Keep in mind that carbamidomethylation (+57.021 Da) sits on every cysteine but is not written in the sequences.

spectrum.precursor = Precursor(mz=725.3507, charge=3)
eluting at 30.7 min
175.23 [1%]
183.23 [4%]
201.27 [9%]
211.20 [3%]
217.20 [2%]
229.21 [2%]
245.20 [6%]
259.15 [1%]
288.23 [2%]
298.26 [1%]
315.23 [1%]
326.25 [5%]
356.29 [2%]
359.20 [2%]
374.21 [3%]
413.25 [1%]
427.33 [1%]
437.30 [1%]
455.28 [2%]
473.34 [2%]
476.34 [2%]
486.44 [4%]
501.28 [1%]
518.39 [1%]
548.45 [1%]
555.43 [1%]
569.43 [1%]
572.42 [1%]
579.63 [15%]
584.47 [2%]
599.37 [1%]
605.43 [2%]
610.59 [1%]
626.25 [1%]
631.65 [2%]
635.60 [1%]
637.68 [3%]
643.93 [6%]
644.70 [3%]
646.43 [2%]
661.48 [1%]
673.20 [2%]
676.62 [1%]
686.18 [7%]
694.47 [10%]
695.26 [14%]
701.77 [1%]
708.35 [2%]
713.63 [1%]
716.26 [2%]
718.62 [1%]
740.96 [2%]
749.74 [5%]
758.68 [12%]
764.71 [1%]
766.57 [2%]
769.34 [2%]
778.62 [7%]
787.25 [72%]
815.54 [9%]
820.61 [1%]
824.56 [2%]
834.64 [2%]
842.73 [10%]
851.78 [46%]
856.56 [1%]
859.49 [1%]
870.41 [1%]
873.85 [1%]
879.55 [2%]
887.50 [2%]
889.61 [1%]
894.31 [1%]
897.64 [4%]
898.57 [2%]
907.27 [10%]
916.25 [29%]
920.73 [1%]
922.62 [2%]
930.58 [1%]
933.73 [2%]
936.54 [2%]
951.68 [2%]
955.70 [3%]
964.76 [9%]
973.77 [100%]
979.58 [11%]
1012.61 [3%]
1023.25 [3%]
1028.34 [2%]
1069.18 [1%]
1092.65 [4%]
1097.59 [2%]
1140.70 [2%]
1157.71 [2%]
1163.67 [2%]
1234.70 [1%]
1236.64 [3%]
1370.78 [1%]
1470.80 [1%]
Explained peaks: 476.34 (y4), 815.54 (y7 +PLE), 486.44 (y8^2 +R), 1157.71 (y9 +W), 579.63 (y9^2), 643.93 (y10^2 +E), 694.47 (y11^2 +T), 758.68 (y12^2 +Q), 851.78 (y14^2 +EG), 916.25 (y15^2 +E), 973.77 (y16^2 +D), 1023.25 (y17^2 +V), 229.21 (b2 +EV), 964.76 (y16-18^2), 211.20 (b2-18), 326.25 (b3-18), 455.28 (b4-18), 769.34 (b7-18), 201.27 (a2), 787.25 (b7 or y13^2), 842.73 (y14-18^2 or y14-17^2), 907.27 (y15-18^2 or y15-17^2)
Ranked matches: {"EVDEEGQTEWRPLETTVR": 0.99}
Share of listed intensity explained: 68%; Cleavages seen: 11 of 17; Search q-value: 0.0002

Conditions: Sample conditions: run type: fraction series; organism: Candidatus Nanohaloarchaeum antarcticus with Halorubrum lacusprofundi (enrichment co-culture); material: cells (whole cell protein extract); extract: SDS-PAGE gel slice, in-gel trypsin digest; fraction: gel slice 52-95 kDa. Proteins were subjected to digestion with trypsin. Instrument = Orbitrap Fusion Lumos. Low-resolution MS/MS; allow 0.5 m/z on fragment masses.